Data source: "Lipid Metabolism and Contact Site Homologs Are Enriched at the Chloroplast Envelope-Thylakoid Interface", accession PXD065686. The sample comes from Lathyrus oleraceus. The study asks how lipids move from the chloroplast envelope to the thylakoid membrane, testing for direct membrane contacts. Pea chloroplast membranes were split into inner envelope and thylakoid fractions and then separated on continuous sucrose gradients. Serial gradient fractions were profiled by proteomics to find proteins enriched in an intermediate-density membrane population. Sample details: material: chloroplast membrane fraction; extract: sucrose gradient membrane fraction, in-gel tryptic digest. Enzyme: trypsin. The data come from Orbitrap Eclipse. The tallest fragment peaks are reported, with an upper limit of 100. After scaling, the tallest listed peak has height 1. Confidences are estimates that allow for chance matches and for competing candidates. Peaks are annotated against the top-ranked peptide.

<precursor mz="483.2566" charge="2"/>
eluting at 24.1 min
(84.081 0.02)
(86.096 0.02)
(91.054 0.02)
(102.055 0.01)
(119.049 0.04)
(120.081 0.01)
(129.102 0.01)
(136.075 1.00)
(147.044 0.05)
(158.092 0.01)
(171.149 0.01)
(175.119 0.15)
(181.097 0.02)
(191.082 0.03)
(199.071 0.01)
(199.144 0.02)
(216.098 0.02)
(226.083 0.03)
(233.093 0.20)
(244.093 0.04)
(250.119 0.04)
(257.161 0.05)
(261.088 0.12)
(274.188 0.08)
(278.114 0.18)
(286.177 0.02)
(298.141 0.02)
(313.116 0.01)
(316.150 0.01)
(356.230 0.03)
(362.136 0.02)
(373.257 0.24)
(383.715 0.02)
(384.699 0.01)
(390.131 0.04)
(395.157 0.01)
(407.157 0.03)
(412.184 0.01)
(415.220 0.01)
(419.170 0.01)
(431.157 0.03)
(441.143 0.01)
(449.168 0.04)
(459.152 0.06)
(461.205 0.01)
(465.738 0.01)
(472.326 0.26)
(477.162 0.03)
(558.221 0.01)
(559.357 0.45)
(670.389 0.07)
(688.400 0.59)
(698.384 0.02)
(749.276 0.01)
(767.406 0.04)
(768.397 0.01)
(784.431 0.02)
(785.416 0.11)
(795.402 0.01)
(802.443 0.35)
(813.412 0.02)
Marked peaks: 175.119 -> y1 +R | 274.188 -> y2 +V | 373.257 -> y3 +V | 472.326 -> y4 +V | 559.357 -> y5 +S | 688.400 -> y6 +E | 802.443 -> y7 +N | 278.114 -> b2 +YN | 407.157 -> b3 +E | 158.092 -> y1-NH3 | 257.161 -> y2-NH3 | 356.230 -> y3-NH3 | 670.389 -> y6-H2O | 784.431 -> y7-H2O | 785.416 -> y7-NH3 | 261.088 -> b2-NH3 | 390.131 -> b3-NH3 | 477.162 -> b4-NH3 | 250.119 -> a2 | 171.149 -> internal VV-CO | 199.144 -> internal VV | 216.098 -> internal NE-CO | 226.083 -> internal NE-H2O | 244.093 -> internal NE | 286.177 -> internal SVV | 298.141 -> internal ESV-H2O | 316.150 -> internal ESV | 415.220 -> internal ESVV | 102.055 -> E immonium | 136.075 -> Y immonium
ID: YNESVVVR (very strong)
Chemical formula: C42H68N12O14
Calculated mass: 964.4978 Da
Intensity explained: 83%
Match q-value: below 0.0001
Precursor neutral mass: 964.499 Da